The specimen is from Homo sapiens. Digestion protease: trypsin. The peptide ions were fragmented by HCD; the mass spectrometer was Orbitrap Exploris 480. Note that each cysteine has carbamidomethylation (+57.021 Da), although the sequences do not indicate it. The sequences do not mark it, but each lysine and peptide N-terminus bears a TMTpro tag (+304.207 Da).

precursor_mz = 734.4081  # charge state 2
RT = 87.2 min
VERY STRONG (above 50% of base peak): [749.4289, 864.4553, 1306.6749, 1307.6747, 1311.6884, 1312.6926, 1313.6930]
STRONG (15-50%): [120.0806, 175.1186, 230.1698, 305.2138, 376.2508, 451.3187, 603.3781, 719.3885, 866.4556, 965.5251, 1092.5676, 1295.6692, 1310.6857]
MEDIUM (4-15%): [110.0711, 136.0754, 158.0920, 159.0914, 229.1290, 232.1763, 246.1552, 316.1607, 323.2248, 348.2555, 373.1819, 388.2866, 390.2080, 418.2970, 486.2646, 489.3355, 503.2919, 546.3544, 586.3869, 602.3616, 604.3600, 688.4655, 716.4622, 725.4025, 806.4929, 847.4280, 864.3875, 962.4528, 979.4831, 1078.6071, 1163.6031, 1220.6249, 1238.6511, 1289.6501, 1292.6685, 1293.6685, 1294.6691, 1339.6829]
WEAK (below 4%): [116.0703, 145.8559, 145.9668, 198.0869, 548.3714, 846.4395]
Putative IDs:
* ALDDFVLGSAR [0.99]
PTMs: only the fixed ones; Elemental formula: C59[13C]7H107N15[15N]2O20; Calculated mass: 1466.8054 Da; Mass error: -2.5 ppm; Explained intensity: 43%; Observed mass: 1466.802 Da; Residues the ladder does not order: G8-S9
Matched peaks: immonium F = 120.0806 | y1-NH3 = 158.0920 | y1 = 175.1186 | y2-NH3 = 229.1290 | y2 = 246.1552 | intact tag = 305.2138 | y3-NH3 = 316.1607 | a1 = 348.2555 | y4-NH3 = 373.1819 | b1 = 376.2508 | y4 = 390.2080 | y5-NH3 = 486.2646 | b2 = 489.3355 | y5 = 503.2919 | y6 = 602.3616 | b3 = 604.3600 | b4 = 719.3885 | p-H2O^2 = 725.4025 | y7 = 749.4289 | y8-H2O = 846.4395 | y8-NH3 = 847.4280 | y8 = 864.4553 | b5 = 866.4556 | y9-NH3 = 962.4528 | b6 = 965.5251 | y9 = 979.4831 | b7 = 1078.6071 | y10 = 1092.5676